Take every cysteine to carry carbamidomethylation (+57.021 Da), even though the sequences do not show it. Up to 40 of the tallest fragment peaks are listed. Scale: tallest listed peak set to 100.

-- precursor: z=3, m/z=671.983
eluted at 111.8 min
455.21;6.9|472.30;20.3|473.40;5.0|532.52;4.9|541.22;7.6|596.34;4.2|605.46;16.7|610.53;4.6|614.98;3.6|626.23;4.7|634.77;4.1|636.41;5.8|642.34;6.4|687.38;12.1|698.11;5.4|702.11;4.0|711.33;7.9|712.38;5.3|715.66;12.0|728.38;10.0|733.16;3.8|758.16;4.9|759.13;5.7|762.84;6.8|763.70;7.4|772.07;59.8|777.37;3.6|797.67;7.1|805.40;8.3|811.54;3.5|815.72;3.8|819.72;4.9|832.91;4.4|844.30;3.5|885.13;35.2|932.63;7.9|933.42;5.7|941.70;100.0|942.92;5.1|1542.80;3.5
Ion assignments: 472.30 y4 | 642.34 y6 | 805.40 y7 | 711.33 b5 | 541.22 b8(2+) | 605.46 b9(2+) | 715.66 b11(2+) | 1542.80 b12 | 772.07 b12(2+) | 885.13 b14(2+) | 941.70 b15(2+) | 455.21 y4-NH3 | 596.34 b9-H2O(2+) | 762.84 b12-H2O(2+) | 811.54 b13-H2O(2+) | 932.63 b15-H2O(2+) | 473.40 y4 iso1
Interpretation: DYRFEPSWQYGLPELN, very high
Modified residues: none | Formula: C94H128N22O28 | Monoisotopic mass: 2012.9268 Da | Bond coverage: 8 of 15 | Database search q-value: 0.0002 | Protein: Protein arg11, mitochondrial (arg11, P31318) | Protein positions: 672-687 | Protein's organism: Schizosaccharomyces pombe | Order not fixed by the main ion series: D1-E5, P6-W8, P13-E14

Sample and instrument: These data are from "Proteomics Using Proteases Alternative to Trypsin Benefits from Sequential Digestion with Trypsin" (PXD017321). The sample comes from Schizosaccharomyces pombe OY26. Sample details: strain: oy26; material: whole cell lysate; extract: in-gel digest with AspN. Enzyme: Asp-N. The measurements used LTQ Orbitrap Elite as the mass spectrometer and CID for fragmentation. Low-resolution MS/MS; allow 0.5 m/z on fragment masses.